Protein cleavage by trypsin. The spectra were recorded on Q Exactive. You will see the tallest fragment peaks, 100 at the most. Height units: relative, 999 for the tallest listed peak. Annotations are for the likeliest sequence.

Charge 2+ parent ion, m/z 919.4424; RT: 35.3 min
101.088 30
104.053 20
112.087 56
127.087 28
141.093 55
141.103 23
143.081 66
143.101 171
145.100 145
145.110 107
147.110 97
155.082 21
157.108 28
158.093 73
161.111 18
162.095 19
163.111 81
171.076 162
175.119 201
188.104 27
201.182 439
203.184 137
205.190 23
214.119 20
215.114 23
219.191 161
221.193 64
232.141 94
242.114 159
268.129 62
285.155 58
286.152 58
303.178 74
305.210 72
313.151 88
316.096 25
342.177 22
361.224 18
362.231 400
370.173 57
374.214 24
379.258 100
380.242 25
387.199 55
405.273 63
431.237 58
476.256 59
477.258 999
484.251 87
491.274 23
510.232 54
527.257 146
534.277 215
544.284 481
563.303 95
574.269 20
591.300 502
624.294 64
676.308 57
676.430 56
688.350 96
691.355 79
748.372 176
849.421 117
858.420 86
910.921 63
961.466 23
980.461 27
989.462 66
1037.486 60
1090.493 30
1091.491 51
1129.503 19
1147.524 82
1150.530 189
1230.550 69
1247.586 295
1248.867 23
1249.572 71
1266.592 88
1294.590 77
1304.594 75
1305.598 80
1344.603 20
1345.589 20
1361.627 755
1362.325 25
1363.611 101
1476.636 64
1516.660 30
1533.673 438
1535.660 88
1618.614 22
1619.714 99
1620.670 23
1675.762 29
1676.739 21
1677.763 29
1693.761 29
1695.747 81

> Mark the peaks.
175.119 y1 +R | 232.141 y2 +G | 303.178 y3 +A | 374.214 y4 +A | 431.237 y5 +G | 544.284 y6 +P[Oxidation] | 691.355 y7 +F | 748.372 y8 +G | 849.421 y9 +T | 980.461 y10 +M | 1037.486 y11 +G | 1150.530 y12 +P[Oxidation] | 1247.586 y13 +P | 624.294 y13^2+ | 1304.594 y14 +G | 1361.627 y15 +G | 1476.636 y16 +D | 362.231 b1 +[iTRAQ8plex]-G | 477.258 b2 +D | 534.277 b3 +G | 591.300 b4 +G | 688.350 b5 +P | 858.420 b7 +P[Oxidation]G | 989.462 b8 +M | 1090.493 b9 +T | 1147.524 b10 +G | 1294.590 b11 +F | 157.108 y1-18 | 158.093 y1-17 | 215.114 y2-17 | 286.152 y3-17 | 527.257 y6-17 | 510.232 y11-18^2+ | 1230.550 y13-17 | 1344.603 y15-17 | 1129.503 b10-18 | 961.466 a8 | 910.921 p-17^2+ | 127.087 GP-28 internal | 143.081 AA internal | 155.082 GP internal | 171.076 P[Oxidation]G internal | 242.114 P[Oxidation]GA internal | 268.129 GPP[Oxidation] internal | 313.151 P[Oxidation]GAA internal | 370.173 P[Oxidation]GAAG internal | 104.053 Imm-M | 112.087 Imm-R-17 | 305.210 whole tag | 1305.598 y14 iso1

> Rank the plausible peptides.
[iTRAQ8plex]-GDGGPP[Oxidation]GMTGFP[Oxidation]GAAGR
Confidence: fairly confident
Next best: none found

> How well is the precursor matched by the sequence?
Expected m/z 919.4439; deviation -1.6 ppm.

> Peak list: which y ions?
y1, y2, y3, y4, y5, y6, y7, y8, y9, y10, y11, y12, y13, y14, y15 and y16.